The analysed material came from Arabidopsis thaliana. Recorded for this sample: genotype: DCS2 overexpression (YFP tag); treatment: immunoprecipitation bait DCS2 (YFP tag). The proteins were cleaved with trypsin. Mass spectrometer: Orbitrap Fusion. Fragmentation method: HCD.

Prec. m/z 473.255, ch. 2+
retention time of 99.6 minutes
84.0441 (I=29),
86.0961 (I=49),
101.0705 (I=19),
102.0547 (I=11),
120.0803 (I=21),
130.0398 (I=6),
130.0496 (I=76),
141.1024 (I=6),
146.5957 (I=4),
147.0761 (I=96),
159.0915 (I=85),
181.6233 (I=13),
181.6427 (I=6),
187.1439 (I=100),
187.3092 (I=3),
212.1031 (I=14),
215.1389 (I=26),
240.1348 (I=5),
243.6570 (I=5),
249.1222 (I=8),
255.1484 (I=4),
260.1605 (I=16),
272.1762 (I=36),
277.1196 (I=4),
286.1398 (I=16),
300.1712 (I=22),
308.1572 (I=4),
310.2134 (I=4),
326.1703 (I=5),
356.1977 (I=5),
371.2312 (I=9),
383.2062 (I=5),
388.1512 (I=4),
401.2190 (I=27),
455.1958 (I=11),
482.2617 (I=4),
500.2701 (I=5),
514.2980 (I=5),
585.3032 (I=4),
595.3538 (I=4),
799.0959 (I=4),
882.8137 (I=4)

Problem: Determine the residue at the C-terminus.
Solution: Q = glutamine.

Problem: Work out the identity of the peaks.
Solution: 147.0761 -> y1 +Q; 260.1605 -> y2 +L; 215.1389 -> b2 +TL; 401.2190 -> b3 +W; 514.2980 -> b4 +I; 130.0496 -> y1-NH3; 383.2062 -> b3-H2O; 187.1439 -> a2; 272.1762 -> int. LW-CO; 286.1398 -> int. IGD; 300.1712 -> int. LW; 84.0441 -> Q-NH3 immonium; 86.0961 -> L/I immonium; 101.0705 -> Q immonium; 159.0915 -> W immonium

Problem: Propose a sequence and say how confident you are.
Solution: TLWIGDLQ - 98%